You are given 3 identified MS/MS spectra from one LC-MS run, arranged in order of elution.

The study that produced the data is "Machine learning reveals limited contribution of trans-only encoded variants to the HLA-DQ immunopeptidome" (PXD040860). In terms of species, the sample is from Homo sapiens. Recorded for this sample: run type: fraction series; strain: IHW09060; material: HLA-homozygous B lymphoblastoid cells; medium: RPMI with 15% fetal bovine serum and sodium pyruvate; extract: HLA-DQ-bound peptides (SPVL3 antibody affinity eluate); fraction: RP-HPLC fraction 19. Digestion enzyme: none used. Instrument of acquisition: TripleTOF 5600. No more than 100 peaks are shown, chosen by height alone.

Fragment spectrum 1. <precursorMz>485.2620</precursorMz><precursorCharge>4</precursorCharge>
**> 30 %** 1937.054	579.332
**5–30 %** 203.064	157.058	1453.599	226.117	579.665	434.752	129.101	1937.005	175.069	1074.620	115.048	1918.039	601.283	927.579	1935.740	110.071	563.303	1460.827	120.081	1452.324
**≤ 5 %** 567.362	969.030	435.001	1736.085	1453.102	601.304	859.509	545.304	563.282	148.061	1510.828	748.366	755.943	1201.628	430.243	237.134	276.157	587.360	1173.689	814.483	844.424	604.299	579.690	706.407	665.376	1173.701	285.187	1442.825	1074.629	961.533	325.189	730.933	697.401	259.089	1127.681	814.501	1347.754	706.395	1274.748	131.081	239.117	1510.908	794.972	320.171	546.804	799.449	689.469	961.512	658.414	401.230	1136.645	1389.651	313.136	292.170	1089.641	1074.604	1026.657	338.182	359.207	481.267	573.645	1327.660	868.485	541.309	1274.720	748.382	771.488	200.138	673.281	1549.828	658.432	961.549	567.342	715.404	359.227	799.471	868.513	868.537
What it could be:
1) SDPQVHTVLVERSTLKE (near certain, 99%)
Identified fragments:
110.07  imm(H)
148.06  y1
175.07  a2
203.06  b2
237.13  y4-NH3^2
276.16  y2
320.17  internal-VHT-H2O
325.19  internal-PQV
338.18  internal-VHT
434.75  y15^4
435.00  y15^4+i
481.27  y8^2
563.30  internal-PQVHT
579.33  y15^3
579.67  y15^3+i
587.36  y10^2
697.40  y12-H2O^2
706.40  y12^2
715.40  y6-H2O
755.94  y13^2
844.42  y7-H2O
859.51  y15-H2O^2
868.49  y15^2
961.53  y8
1074.62  y9
1173.69  y10
1274.72  y11
1510.83  y13
1549.83  b14

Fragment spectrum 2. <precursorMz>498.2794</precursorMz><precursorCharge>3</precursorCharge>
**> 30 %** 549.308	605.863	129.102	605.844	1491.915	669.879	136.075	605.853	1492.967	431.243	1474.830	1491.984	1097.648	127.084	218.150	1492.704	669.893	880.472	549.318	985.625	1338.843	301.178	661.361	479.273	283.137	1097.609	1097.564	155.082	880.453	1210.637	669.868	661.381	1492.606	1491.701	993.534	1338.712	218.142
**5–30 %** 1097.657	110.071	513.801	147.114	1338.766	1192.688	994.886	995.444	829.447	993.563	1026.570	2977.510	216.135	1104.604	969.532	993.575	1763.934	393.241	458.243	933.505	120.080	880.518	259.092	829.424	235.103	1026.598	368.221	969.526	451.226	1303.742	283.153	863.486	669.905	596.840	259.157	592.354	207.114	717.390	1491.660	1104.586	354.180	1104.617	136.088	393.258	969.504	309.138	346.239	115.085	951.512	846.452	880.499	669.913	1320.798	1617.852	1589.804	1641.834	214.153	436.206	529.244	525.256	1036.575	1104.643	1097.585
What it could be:
1) GPQIAYVRDFKAK (near certain, 99%)
Identified fragments:
120.08  imm(F)
127.08  a2
129.10  y1-H2O
136.08  imm(Y)
147.11  y1
155.08  b2
218.15  y2
283.14  b3
346.24  y3
479.27  y12^3
513.80  y8^2
549.31  y9^2
596.84  y10-H2O^2
605.85  y10^2
661.36  y11-NH3^2
669.88  y11^2
863.49  y7
1026.57  y8
1097.61  y9
1192.69  y10-H2O
1338.77  y11

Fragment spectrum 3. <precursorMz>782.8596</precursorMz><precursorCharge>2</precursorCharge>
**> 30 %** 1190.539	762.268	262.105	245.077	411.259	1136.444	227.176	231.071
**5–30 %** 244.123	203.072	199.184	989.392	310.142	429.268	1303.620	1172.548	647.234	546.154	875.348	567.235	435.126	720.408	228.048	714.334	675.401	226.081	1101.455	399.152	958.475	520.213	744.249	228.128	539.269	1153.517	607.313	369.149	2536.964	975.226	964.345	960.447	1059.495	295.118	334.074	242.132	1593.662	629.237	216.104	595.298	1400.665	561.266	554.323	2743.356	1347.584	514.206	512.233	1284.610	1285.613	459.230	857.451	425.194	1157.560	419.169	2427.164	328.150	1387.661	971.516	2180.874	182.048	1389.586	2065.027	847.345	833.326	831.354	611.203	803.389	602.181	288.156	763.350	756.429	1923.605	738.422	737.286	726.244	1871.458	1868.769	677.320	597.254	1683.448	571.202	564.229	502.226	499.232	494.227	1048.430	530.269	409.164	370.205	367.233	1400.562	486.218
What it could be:
1) IITTPTETCDDINE (near certain, 99%)
Identified fragments:
199.18  a2
227.18  b2
245.08  y2-NH3
262.11  y2
310.14  internal-PTE-H2O
328.15  internal-PTE
334.07  internal-CDD
411.26  b4-H2O
429.27  b4
435.13  internal-TCDD
647.23  internal-PTETCD
738.42  b7-H2O
756.43  b7
857.45  b8
960.45  b9
1136.44  y10
1172.55  b11-H2O
1190.54  b11
1303.62  b12
1400.67  b13-NH3